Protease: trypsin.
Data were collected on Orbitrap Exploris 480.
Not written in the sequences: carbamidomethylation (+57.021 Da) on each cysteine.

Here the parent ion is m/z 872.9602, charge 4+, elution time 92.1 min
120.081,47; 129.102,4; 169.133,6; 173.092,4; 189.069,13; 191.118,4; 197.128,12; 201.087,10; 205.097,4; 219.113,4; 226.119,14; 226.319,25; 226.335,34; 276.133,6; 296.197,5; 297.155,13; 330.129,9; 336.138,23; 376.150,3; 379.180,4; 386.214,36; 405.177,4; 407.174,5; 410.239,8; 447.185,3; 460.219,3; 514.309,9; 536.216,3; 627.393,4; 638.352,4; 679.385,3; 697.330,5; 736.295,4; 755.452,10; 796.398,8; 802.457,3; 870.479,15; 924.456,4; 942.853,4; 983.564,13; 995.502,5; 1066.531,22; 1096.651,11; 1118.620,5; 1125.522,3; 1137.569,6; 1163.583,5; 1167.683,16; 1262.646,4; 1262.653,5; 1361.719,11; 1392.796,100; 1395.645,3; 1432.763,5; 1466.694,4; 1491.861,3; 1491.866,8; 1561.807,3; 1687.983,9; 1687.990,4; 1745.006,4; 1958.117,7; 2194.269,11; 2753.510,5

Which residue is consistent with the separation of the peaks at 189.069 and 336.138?
Peak-to-peak difference 147.069; matches phenylalanine (F), residue mass 147.068.

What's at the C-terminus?
R, arginine.

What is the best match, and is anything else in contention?
MGFAEEAPYDAIHVGAAAPVVPQALIDQLKPGGR
How sure: 90%

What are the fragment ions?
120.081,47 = imm(F); 129.102,4 = ?; 169.133,6 = PV-CO internal; 173.092,4 = AE-CO internal; 189.069,13 = b2+; 191.118,4 = FA-CO internal; 197.128,12 = PV internal; 201.087,10 = AE internal; 205.097,4 = GF internal; 219.113,4 = FA internal; 226.119,14 = PQ internal; 226.319,25 = ?; 226.335,34 = ?; 276.133,6 = GFA internal; 296.197,5 = PVV internal; 297.155,13 = PQA internal; 330.129,9 = AEE internal; 336.138,23 = b3+; 376.150,3 = PYD internal; 379.180,4 = a4+; 386.214,36 = y4+; 405.177,4 = GFAE internal; 407.174,5 = b4+; 410.239,8 = PQAL internal; 447.185,3 = APYD internal; 460.219,3 = ?; 514.309,9 = y5+; 536.216,3 = b5+; 627.393,4 = y6+; 638.352,4 = PQALID internal; 679.385,3 = ?; 697.330,5 = PYDAIH internal; 736.295,4 = b7+; 755.452,10 = y7+; 796.398,8 = ?; 802.457,3 = ?; 870.479,15 = y8+; 924.456,4 = ?; 942.853,4 = ?; 983.564,13 = y9+; 995.502,5 = ?; 1066.531,22 = ?; 1096.651,11 = y10+; 1118.620,5 = ?; 1125.522,3 = ?; 1137.569,6 = ?; 1163.583,5 = ?; 1167.683,16 = y11+; 1262.646,4 = ?; 1262.653,5 = ?; 1361.719,11 = ?; 1392.796,100 = y13+; 1395.645,3 = ?; 1432.763,5 = ?; 1466.694,4 = ?; 1491.861,3 = ?; 1491.866,8 = y14+; 1561.807,3 = ?; 1687.983,9 = y16+; 1687.990,4 = ?; 1745.006,4 = ?; 1958.117,7 = y20+; 2194.269,11 = ?; 2753.510,5 = y27+

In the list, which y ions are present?
y4, y5, y6, y7, y8, y9, y10, y11, y13, y14, y16, y20 and y27.